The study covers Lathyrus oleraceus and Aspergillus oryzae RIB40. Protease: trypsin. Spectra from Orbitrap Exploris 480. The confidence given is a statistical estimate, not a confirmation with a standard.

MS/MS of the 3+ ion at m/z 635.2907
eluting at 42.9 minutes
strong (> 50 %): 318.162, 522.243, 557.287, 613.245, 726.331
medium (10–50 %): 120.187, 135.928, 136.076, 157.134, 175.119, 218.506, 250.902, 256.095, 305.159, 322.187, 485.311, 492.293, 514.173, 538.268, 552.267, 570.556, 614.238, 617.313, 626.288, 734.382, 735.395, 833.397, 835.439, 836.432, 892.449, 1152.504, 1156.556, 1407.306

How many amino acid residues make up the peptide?
A total of 17 residues.

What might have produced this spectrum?
NM[Oxidation]HDVIGNDGTVPSEFR
ID confidence: high, 99%

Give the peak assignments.
y1+	175.119
y2+	322.187
y4+	538.268
y5++	318.162
y6+	734.382
y7+	835.439
y8+	892.449
b4+	514.173
b5+	613.245
b6+	726.331
y2-NH3+	305.159
y5-H2O+	617.313
y10-H2O++	552.267
b8-CH4SO+	833.397

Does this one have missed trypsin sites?
No missed cleavages.

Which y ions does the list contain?
y1, y2, y4, y5, y6, y7 and y8.

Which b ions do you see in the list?
b4, b5 and b6.